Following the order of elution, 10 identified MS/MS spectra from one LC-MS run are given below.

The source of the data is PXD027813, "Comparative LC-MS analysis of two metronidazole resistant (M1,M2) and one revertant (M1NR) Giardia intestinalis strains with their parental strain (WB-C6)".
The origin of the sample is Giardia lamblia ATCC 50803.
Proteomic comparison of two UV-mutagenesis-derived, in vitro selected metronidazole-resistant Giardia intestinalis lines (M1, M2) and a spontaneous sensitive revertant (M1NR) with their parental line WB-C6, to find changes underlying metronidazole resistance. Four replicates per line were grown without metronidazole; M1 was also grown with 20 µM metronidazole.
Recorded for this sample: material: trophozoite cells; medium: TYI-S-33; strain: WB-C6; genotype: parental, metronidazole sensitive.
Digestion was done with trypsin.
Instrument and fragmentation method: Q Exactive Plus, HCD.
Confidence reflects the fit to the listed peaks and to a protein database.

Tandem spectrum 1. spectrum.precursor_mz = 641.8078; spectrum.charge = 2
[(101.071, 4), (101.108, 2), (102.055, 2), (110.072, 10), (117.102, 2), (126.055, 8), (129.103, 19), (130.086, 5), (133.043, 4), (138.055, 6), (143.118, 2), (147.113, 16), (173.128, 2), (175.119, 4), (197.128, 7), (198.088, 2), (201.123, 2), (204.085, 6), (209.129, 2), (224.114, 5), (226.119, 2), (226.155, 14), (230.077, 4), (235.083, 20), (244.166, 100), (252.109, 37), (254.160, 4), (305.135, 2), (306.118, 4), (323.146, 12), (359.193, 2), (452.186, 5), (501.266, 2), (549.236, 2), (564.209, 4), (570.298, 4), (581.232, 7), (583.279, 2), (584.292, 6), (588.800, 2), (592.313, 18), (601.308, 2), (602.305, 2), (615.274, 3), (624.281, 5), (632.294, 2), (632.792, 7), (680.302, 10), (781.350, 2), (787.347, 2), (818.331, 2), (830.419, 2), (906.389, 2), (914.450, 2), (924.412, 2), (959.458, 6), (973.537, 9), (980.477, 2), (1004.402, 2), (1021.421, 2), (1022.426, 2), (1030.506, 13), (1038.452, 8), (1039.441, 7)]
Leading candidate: NHAEEVTAADPK at M+1, 99%
Calculated monoisotopic mass: 1280.5997 Da
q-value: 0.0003
Species: Giardia intestinalis
Measured neutral mass: 1281.601 Da (M+1 peak)
Residues whose order the peaks leave open: none
Peaks accounted for: y1 at 147.113 | y2 at 244.166 | y3 at 359.193 | y5 at 501.266 | y6 at 602.305 | y8 at 830.419 | y9 at 959.458 | y10 at 1030.506 | y11++ at 584.292 | b2 at 252.109 | b3 at 323.146 | b4 at 452.186 | b5 at 581.232 | b6 at 680.302 | b7 at 781.350 | b10 at 1038.452 | y1-H2O at 129.103 | y1-NH3 at 130.086 | y2-H2O at 226.155 | b2-NH3 at 235.083 | b3-H2O at 305.135 | b3-NH3 at 306.118 | b5-NH3 at 564.209 | b9-NH3 at 906.389 | b10-NH3 at 1021.421 | a2 at 224.114 | parent-H2O++ at 632.294 | parent-NH3++ at 632.792 | internal VT-CO at 173.128 | internal VT at 201.123 | immonium K at 101.108 | immonium E at 102.055 | immonium H at 110.072 | b10-NH3 isotope at 1022.426

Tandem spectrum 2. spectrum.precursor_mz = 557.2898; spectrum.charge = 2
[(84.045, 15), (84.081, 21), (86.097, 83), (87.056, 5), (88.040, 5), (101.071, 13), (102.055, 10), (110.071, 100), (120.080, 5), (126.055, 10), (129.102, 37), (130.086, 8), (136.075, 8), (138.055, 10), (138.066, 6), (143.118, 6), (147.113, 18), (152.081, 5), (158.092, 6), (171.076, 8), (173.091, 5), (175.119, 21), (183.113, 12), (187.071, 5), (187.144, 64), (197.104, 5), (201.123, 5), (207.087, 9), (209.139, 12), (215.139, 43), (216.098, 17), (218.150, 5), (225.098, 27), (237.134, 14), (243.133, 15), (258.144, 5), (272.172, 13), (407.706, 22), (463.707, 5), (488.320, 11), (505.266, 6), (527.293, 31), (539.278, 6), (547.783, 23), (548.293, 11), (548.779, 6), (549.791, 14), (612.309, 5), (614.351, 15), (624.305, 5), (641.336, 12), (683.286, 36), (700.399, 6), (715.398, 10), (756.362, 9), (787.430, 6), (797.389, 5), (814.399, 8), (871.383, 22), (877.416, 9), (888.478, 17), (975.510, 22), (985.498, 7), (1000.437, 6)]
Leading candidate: HSTSPDVLTR at M+1, 99%
Calculated monoisotopic mass: 1111.5622 Da
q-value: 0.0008
Species: Giardia intestinalis
Measured neutral mass: 1112.565 Da (M+1 peak)
Residues whose order the peaks leave open: P5-D6, V7-T9
Peaks accounted for: y1 at 175.119 | y4 at 488.320 | y6 at 700.399 | y7 at 787.430 | y8 at 888.478 | y9 at 975.510 | b2 at 225.098 | y1-NH3 at 158.092 | b2-H2O at 207.087 | a2 at 197.104 | parent-H2O++ at 547.783 | immonium L/I at 86.097 | immonium D at 88.040 | immonium H at 110.071

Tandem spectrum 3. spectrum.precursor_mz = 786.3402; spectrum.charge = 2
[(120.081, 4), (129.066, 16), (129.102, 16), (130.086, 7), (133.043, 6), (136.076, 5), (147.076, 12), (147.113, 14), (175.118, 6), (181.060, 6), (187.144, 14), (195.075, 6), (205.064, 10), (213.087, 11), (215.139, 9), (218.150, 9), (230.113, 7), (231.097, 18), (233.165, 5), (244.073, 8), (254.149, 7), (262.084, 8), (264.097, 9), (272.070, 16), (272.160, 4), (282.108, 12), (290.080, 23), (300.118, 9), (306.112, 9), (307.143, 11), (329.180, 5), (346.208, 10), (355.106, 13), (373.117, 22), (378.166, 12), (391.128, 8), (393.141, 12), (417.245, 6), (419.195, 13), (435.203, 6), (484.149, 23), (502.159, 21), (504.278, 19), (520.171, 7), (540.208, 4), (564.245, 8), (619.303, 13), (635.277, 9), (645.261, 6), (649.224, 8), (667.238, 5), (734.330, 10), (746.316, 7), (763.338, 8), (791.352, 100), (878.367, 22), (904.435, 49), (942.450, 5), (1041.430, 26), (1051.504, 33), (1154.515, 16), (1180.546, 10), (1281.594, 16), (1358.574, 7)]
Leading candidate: EC[+57.0215]TEFIGDDSAQAK at M+1, 99%
Calculated monoisotopic mass: 1569.6617 Da
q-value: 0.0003
Species: Giardia intestinalis
Measured neutral mass: 1570.666 Da (M+1 peak)
Residues whose order the peaks leave open: E1-C2
Peaks accounted for: y1 at 147.113 | y2 at 218.150 | y3 at 346.208 | y4 at 417.245 | y5 at 504.278 | y6 at 619.303 | y7 at 734.330 | y8 at 791.352 | y9 at 904.435 | y10 at 1051.504 | y11 at 1180.546 | y12 at 1281.594 | b2 at 290.080 | b3 at 391.128 | b4 at 520.171 | b5 at 667.238 | y1-H2O at 129.102 | y1-NH3 at 130.086 | y3-NH3 at 329.180 | b2-H2O at 272.070 | b3-H2O at 373.117 | b4-H2O at 502.159 | b5-H2O at 649.224 | a2 at 262.084 | internal TE-H2O at 213.087 | internal TE at 231.097 | internal TEF at 378.166 | immonium F at 120.081 | immonium C(cam) at 133.043

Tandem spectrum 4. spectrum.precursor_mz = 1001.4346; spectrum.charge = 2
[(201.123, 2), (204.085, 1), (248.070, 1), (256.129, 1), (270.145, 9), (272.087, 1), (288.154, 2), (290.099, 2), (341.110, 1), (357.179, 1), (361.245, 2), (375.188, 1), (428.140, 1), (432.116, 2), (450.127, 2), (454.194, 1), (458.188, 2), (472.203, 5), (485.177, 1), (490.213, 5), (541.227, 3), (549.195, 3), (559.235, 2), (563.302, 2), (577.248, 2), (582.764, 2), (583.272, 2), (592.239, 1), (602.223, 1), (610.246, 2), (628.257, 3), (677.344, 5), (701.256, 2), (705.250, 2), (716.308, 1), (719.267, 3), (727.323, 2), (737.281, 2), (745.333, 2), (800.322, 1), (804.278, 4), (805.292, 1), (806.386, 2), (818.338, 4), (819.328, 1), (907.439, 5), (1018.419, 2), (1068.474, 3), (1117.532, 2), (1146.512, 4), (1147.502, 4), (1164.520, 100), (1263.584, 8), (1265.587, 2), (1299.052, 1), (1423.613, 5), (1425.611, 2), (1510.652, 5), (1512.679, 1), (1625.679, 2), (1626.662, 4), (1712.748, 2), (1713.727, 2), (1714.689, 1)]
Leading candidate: SSISDSC[+57.0215]VPC[+57.0215]TENSDTLK at M+2, 99%
Calculated monoisotopic mass: 1998.8510 Da
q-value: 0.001
Species: Giardia intestinalis
Measured neutral mass: 2000.855 Da (M+2 peak)
Residues whose order the peaks leave open: S1-I3, P9-C10, S14-D15, T16-K18
Peaks accounted for: y3 at 361.245 | y5 at 563.302 | y6 at 677.344 | y7 at 806.386 | y8 at 907.439 | y10 at 1164.520 | y10++ at 582.764 | y11 at 1263.584 | y12 at 1423.613 | y13 at 1510.652 | y14 at 1625.679 | b3 at 288.154 | b4 at 375.188 | b5 at 490.213 | b6 at 577.248 | b7 at 737.281 | y10-H2O at 1146.512 | y10-NH3 at 1147.502 | b3-H2O at 270.145 | b4-H2O at 357.179 | b5-H2O at 472.203 | b6-H2O at 559.235 | b7-H2O at 719.267 | b8-H2O at 818.338 | internal SI at 201.123 | internal SC[+57.0215] at 248.070 | internal SDS-H2O at 272.087 | internal SDS at 290.099 | internal SDSC[+57.0215] at 450.127 | internal PC[+57.0215]TEN at 602.223

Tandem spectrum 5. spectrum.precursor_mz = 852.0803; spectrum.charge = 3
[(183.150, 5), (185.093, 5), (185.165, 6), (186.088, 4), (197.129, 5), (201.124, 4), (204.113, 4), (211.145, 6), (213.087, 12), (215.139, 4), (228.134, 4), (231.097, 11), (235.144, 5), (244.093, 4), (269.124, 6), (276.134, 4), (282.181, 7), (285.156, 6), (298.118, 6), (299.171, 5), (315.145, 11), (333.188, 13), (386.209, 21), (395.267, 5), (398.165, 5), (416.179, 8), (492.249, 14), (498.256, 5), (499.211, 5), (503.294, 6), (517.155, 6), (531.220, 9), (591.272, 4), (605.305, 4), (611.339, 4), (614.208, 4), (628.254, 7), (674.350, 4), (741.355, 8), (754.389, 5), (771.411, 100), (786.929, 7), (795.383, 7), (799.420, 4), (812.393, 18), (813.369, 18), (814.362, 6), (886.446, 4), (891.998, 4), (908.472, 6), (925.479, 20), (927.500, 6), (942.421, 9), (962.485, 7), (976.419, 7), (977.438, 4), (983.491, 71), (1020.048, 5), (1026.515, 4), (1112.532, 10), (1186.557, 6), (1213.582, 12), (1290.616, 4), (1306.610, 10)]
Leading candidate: WQTDPLAITEGQTEPDPGNGISAR at M+1, 99%
Calculated monoisotopic mass: 2552.2143 Da
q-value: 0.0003
Species: Giardia intestinalis
Measured neutral mass: 2553.219 Da (M+1 peak)
Residues whose order the peaks leave open: W1-Q2, T3-D4, P5-L6, T9-Q12, P17-N19, G20-I21, S22-R24
Peaks accounted for: y3 at 333.188 | y5 at 503.294 | y8 at 771.411 | y8++ at 386.209 | y9 at 886.446 | y10 at 983.491 | y10++ at 492.249 | y11 at 1112.532 | y12 at 1213.582 | b2 at 315.145 | b4 at 531.220 | b6 at 741.355 | b7 at 812.393 | b8 at 925.479 | y8-NH3 at 754.389 | b2-NH3 at 298.118 | internal PL-CO at 183.150 | internal DP-CO at 185.093 | internal GQ at 186.088 | internal IT-H2O at 197.129 | internal IS at 201.124 | internal PL at 211.145 | internal DP at 213.087 | internal IT at 215.139 | internal TE at 231.097 | internal PGN at 269.124 | internal PLA at 282.181 | internal NGI at 285.156 | internal PLAI at 395.267 | internal TEGQ at 416.179

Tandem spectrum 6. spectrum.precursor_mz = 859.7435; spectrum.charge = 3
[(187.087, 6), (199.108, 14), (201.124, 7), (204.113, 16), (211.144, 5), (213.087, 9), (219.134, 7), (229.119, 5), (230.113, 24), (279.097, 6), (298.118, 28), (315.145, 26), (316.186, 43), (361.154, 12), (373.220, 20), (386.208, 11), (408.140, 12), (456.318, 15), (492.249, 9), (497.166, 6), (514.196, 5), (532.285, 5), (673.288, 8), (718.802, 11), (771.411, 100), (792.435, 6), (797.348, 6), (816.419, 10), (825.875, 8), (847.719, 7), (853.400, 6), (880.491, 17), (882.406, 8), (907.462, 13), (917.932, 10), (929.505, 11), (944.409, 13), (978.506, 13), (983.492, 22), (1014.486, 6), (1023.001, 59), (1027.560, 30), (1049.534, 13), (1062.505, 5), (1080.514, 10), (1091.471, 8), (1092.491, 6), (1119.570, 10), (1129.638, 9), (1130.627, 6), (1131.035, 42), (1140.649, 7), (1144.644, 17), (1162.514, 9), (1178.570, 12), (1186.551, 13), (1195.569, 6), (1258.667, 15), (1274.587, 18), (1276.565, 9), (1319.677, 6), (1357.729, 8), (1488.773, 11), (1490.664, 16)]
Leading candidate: DSVTHEQFFANC[+57.0215]IFGETHPIVK at M+1, 90%
Calculated monoisotopic mass: 2575.2166 Da
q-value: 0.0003
Species: Giardia intestinalis
Measured neutral mass: 2576.209 Da (M+1 peak)
Residues whose order the peaks leave open: D1-Q7, G15-H18, P19-K22
Peaks accounted for: y4 at 456.318 | y8 at 880.491 | y9 at 1027.560 | y10 at 1140.649 | b7 at 797.348 | b8 at 944.409 | b9 at 1091.471 | b10 at 1162.514 | b11 at 1276.565 | b12++ at 718.802 | y20-H2O++ at 1178.570 | parent-H2O+++ at 853.400

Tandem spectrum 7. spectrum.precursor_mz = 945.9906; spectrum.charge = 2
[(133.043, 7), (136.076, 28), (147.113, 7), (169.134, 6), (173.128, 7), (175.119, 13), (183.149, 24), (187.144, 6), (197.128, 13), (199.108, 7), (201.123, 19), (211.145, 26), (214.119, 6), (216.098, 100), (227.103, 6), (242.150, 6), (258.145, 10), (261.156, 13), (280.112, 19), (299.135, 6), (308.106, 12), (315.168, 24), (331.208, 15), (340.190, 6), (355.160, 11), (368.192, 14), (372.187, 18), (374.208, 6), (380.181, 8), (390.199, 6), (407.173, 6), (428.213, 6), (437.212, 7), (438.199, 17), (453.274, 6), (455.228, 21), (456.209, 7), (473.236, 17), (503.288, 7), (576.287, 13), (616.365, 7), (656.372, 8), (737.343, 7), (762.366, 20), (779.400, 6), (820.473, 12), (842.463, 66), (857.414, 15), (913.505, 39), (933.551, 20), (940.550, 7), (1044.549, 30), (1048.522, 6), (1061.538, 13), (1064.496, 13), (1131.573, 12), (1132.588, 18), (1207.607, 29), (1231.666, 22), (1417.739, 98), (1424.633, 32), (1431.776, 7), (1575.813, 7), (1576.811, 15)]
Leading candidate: TNVGTPLYMAPELLENK at M+1, 99%
Calculated monoisotopic mass: 1888.9605 Da
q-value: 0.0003
Species: Giardia intestinalis
Measured neutral mass: 1889.967 Da (M+1 peak)
Residues whose order the peaks leave open: T1-N2, P6-L7, P11-E12
Peaks accounted for: y1 at 147.113 | y2 at 261.156 | y3 at 390.199 | y4 at 503.288 | y5 at 616.365 | y7 at 842.463 | y8 at 913.505 | y9 at 1044.549 | y10 at 1207.607 | y12 at 1417.739 | y14 at 1575.813 | b2 at 216.098 | b3 at 315.168 | b4 at 372.187 | b5 at 473.236 | b10 at 1048.522 | y14-H2O++ at 779.400 | b4-NH3 at 355.160 | b5-H2O at 455.228 | b5-NH3 at 456.209 | internal PL-CO at 183.149 | internal TP at 199.108 | internal PL at 211.145 | internal NV at 214.119 | internal PE at 227.103 | internal VGT at 258.145 | internal PEL at 340.190 | internal PLY at 374.208 | internal PELL at 453.274 | internal PLYMA at 576.287 | immonium Y at 136.076 | y14 isotope at 1576.811

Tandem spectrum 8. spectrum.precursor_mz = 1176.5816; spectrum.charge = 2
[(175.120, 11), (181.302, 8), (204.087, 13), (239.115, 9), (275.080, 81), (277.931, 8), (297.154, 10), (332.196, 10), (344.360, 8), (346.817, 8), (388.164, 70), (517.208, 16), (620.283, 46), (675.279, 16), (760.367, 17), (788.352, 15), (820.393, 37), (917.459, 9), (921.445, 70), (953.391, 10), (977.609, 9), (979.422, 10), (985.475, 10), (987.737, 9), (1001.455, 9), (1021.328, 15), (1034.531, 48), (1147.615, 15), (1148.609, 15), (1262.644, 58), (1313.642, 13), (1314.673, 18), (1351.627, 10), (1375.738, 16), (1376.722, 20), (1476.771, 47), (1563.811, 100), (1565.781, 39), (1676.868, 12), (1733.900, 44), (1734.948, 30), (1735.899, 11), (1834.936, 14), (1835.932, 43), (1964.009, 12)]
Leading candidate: NC[+57.0215]LETGISTIDILTSIC[+57.0215]QGQK at M+1, 99%
Calculated monoisotopic mass: 2350.1508 Da
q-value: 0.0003
Species: Giardia intestinalis
Measured neutral mass: 2351.149 Da (M+1 peak)
Residues whose order the peaks leave open: N1-C2, S15-I16, C17-Q18, G19-K21
Peaks accounted for: y3 at 332.196 | y5 at 620.283 | y7 at 820.393 | y8 at 921.445 | y9 at 1034.531 | y10 at 1147.615 | y11 at 1262.644 | y12 at 1375.738 | y13 at 1476.771 | y14 at 1563.811 | y15 at 1676.868 | y16 at 1733.900 | y17 at 1834.936 | y18 at 1964.009 | b2 at 275.080 | b3 at 388.164 | b4 at 517.208 | b6 at 675.279 | b7 at 788.352 | a7 at 760.367 | y10 isotope at 1148.609 | y17 isotope at 1835.932

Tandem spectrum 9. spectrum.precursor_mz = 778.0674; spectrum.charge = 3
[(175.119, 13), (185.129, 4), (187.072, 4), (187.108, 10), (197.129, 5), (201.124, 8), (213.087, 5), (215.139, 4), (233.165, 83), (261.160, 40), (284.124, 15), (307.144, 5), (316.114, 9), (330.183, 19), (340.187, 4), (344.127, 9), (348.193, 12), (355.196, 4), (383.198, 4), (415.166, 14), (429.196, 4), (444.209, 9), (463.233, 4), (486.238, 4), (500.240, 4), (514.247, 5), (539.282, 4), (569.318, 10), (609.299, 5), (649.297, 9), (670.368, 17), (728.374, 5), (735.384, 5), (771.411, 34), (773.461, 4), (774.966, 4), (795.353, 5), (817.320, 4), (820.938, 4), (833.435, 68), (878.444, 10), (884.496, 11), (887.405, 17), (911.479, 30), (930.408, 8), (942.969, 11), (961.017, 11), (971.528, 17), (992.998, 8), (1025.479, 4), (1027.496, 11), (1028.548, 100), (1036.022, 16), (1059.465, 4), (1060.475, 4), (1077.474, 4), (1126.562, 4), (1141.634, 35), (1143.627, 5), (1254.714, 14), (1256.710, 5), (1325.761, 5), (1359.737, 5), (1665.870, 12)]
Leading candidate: FLSVEDADEALIGSITTSVAHR at M+1, 99%
Calculated monoisotopic mass: 2330.1754 Da
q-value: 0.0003
Species: Giardia intestinalis
Measured neutral mass: 2331.180 Da (M+1 peak)
Residues whose order the peaks leave open: F1-L2, A7-E9, S18-H21
Peaks accounted for: y1 at 175.119 | y5 at 569.318 | y6 at 670.368 | y7 at 771.411 | y8 at 884.496 | y9 at 971.528 | y10 at 1028.548 | y11 at 1141.634 | y12 at 1254.714 | y13 at 1325.761 | y16++ at 820.938 | y17++ at 878.444 | y18++ at 942.969 | y20++ at 1036.022 | b2 at 261.160 | b3 at 348.193 | b10 at 1077.474 | y20-NH3++ at 1027.496 | b3-H2O at 330.183 | b10-H2O at 1059.465 | a2 at 233.165 | internal AL at 185.129 | internal DA at 187.072 | internal SV at 187.108 | internal IT-H2O at 197.129 | internal LS at 201.124 | internal IT at 215.139 | internal EDA at 316.114 | internal DEAL at 429.196 | b10-H2O isotope at 1060.475

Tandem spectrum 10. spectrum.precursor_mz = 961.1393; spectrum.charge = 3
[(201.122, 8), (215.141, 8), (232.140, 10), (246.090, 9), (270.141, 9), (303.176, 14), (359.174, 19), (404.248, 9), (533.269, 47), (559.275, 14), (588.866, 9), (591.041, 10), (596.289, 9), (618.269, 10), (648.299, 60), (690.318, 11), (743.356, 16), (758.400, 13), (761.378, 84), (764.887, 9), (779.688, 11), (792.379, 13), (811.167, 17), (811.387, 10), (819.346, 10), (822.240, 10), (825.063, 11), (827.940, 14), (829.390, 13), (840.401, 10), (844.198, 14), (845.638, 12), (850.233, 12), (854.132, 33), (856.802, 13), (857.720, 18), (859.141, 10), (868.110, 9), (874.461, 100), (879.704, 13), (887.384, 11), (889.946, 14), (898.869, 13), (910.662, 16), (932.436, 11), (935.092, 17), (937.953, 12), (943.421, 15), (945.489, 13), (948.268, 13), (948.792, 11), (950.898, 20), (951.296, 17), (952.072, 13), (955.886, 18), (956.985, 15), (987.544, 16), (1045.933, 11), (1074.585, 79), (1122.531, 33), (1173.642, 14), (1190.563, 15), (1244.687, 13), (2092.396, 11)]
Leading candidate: DGTTALMLASEVGC[+57.0215]TEAVSLLLDTEAGR at M+1, 90%
Calculated monoisotopic mass: 2879.3892 Da
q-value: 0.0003
Species: Giardia intestinalis
Measured neutral mass: 2880.396 Da (M+1 peak)
Residues whose order the peaks leave open: D1-L6, L8-E16, T24-E25, G27-R28
Peaks accounted for: y2 at 232.140 | y3 at 303.176 | y5 at 533.269 | y6 at 648.299 | y7 at 761.378 | y8 at 874.461 | y9 at 987.544 | y10 at 1074.585 | y11 at 1173.642 | y12 at 1244.687 | b6 at 559.275 | b7 at 690.318 | y7-H2O at 743.356 | internal SL at 201.122